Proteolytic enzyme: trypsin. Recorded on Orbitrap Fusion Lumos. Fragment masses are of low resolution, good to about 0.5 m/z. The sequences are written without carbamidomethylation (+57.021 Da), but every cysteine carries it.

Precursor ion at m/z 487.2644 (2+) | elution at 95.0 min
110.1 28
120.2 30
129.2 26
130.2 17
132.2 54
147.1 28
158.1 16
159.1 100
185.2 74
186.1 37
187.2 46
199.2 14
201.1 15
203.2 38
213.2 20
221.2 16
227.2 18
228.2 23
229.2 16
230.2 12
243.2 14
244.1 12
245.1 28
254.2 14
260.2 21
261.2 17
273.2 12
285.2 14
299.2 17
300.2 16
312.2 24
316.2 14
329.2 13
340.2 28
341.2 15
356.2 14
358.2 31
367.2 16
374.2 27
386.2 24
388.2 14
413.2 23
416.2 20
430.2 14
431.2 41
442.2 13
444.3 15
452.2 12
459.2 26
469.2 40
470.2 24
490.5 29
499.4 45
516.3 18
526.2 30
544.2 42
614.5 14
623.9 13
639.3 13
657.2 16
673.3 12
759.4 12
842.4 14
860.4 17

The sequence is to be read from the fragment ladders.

Given a precursor m/z of 487.2644 and a charge of 2+, the neutral mass equals 972.514 Da.

y ions read from the C-terminal end; the starting point is water plus a proton (19.018):
y1 132.2: +113.2 = L/I
y2 203.2: +71.0 = A
y4 430.2: +227.0 = a gap that may be A + R, or K/Q + V, or L/I + N (this step gives no order)
From the last y ion to the intact peptide (MH+): 543.3 = a gap (residues unknown)

Beginning at a proton (1.007), read the b ions from the N-terminus:
b(n) 187.2: +186.2 = a gap that may be W, or A + D, or E + G, or S + V (this step gives no order)
b(n) 316.2: +129.0 = E
b(n) 431.2: +115.0 = D
b(n) 544.2: +113.0 = L/I
b(n) 657.2: +113.0 = L/I
b(n) 842.4: +185.2 = a gap that may be A + N, or G + K/Q (this step gives no order)
End of the b ladder to MH+ - H2O: 113.1 = L/I

Across the two ladders, b 657.2 to the complement of y 203.2: 114.1 = N

Together the steps give [186.2 Da]EDLLNAL, with each open stretch written as its mass. L stands for leucine or isoleucine, which have the same mass.

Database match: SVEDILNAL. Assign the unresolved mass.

186.2 = SV (calculated 186.100)
The peptide's calculated mass is 972.513 Da.

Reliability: 99%
Explained peaks: y1 (132.2), y2 (203.2), y4 (430.2), b2 (187.2), b3 (316.2), b4 (431.2), b5 (544.2), b6 (657.2), b8 (842.4), y2-H2O (185.2), a2 (159.1), b4-H2O or y4-NH3 (413.2)